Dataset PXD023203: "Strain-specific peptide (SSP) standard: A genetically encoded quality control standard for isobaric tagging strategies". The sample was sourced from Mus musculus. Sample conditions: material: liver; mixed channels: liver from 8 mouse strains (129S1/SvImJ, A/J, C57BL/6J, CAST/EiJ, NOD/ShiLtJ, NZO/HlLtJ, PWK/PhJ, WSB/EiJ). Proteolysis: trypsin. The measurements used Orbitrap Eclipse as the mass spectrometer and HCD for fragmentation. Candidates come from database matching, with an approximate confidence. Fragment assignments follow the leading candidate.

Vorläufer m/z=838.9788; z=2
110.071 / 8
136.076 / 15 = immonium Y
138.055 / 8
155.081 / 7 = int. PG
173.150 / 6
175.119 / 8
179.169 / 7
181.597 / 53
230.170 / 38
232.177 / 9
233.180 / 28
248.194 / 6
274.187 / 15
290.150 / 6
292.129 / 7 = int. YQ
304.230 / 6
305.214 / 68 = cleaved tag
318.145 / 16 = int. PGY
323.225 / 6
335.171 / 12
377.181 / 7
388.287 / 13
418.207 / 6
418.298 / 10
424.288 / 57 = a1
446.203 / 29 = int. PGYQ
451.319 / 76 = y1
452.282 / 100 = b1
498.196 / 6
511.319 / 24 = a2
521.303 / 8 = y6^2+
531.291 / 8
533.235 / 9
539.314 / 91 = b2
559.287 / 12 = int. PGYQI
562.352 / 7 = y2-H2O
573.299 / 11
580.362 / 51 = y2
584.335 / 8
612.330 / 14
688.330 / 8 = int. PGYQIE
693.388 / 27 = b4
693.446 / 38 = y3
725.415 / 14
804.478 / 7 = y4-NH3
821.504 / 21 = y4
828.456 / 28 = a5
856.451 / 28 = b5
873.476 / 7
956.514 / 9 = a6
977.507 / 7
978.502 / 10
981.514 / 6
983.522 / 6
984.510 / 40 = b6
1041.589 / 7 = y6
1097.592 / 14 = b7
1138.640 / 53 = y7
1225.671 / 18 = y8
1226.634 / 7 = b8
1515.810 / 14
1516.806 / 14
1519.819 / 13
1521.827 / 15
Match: [TMTpro]-FSPGYQIEK[TMTpro]
P(correct): 0.99
PTMs: a TMTpro tag on the N-terminus and a TMTpro tag on K9 | Elemental formula: C66[13C]14H123N13[15N]4O21 | Calculated monoisotopic mass: 1675.9431 Da | Mass error: -0.0 ppm | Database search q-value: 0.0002